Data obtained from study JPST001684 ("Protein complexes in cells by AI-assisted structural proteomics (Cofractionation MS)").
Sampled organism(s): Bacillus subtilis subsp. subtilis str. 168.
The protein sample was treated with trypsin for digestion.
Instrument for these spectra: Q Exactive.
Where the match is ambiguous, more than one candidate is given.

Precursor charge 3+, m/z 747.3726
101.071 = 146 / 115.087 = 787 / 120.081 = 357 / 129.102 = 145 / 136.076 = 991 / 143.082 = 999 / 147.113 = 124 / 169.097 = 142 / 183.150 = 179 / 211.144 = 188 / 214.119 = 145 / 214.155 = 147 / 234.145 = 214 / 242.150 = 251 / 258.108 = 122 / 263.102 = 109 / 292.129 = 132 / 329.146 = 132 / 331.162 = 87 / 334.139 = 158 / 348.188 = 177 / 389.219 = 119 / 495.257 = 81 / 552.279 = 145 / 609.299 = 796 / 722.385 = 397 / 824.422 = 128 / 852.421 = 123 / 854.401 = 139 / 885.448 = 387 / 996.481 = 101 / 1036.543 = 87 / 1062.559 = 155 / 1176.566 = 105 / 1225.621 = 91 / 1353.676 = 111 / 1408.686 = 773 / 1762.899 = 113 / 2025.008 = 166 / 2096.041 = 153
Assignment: AAADFLQIPLYQYLGGFNSK and an aluminium ion in place of three protons (+23.958 Da), position not fixed by the fragments [90%]
Observed mass: 2239.096 Da
Peaks accounted for: {"imm Q": 101.07, "a2": 115.09, "imm F": 120.08, "y1-H2O": 129.10, "imm Y": 136.08, "b2": 143.08, "y1": 147.11, "int(IP-CO)": 183.15, "int(IP)": 211.14, "b3": 214.12, "int(LQ-CO)": 214.16, "y2": 234.15, "int(LQ)": 242.15, "int(YQ)": 292.13, "y3-NH3": 331.16, "y3": 348.19, "int(FLQ)": 389.22, "y4": 495.26, "y5": 552.28, "y6": 609.30, "y7": 722.39, "b8": 854.40, "y8": 885.45, "y9-NH3": 996.48, "y10": 1176.57}